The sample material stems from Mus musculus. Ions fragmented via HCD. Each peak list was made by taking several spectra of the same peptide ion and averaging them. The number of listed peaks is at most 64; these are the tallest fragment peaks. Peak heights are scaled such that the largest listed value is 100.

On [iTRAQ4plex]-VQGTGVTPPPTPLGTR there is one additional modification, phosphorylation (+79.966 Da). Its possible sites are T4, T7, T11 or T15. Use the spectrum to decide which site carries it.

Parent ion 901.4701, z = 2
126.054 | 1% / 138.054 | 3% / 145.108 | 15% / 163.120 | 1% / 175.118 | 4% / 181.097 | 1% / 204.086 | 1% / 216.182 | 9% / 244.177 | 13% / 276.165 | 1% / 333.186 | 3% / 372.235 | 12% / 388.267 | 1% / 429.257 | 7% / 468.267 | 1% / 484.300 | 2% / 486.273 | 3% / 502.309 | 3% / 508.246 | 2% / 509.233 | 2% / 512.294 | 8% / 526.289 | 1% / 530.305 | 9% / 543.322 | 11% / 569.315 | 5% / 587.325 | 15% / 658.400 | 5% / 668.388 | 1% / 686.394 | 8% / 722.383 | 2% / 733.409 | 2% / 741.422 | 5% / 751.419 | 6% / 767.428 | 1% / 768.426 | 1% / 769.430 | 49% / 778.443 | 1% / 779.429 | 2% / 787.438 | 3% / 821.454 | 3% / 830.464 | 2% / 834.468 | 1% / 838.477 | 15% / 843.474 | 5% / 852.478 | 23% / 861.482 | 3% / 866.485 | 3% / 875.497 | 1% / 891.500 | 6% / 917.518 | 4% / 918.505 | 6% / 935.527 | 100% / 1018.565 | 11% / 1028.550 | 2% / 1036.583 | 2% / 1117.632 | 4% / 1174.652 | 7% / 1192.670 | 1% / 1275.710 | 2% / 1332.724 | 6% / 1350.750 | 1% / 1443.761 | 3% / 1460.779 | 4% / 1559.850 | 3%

The answer is T7, corresponding to [iTRAQ4plex]-VQGTGVT[Phospho]PPPTPLGTR. Localization to T7 is in line with b4 at 530.305, b5 at 587.325 and b6 at 686.394; localization to T4 is not. Placement on T7 fits y7 at 741.422, y8 at 838.477 and y9 at 935.527; placement on T11 does not. The fragment evidence, y5 at 543.322, y8 at 838.477 and y9 at 935.527, agrees with T7 but not with T15.

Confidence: 0.99
Labelled peaks: 175.118 -> y1 | 276.165 -> y2 | 333.186 -> y3 | 543.322 -> y5 | 741.422 -> y7 | 838.477 -> y8 | 935.527 -> y9 | 468.267 -> y9++ | 244.177 -> b1 | 372.235 -> b2 | 429.257 -> b3 | 530.305 -> b4 | 587.325 -> b5 | 686.394 -> b6 | 821.454 -> y8-NH3 | 917.518 -> y9-H2O | 918.505 -> y9-NH3 | 1018.565 -> y10-H3PO4 | 1117.632 -> y11-H3PO4 | 1174.652 -> y12-H3PO4 | 1275.710 -> y13-H3PO4 | 1332.724 -> y14-H3PO4 | 1460.779 -> y15-H3PO4 | 512.294 -> b4-H2O | 569.315 -> b5-H2O | 668.388 -> b6-H2O | 769.430 -> b7-H3PO4 | 866.485 -> b8-H3PO4 | 216.182 -> a1 | 502.309 -> a4 | 658.400 -> a6 | 852.478 -> parent-H3PO4++ | 145.108 -> intact tag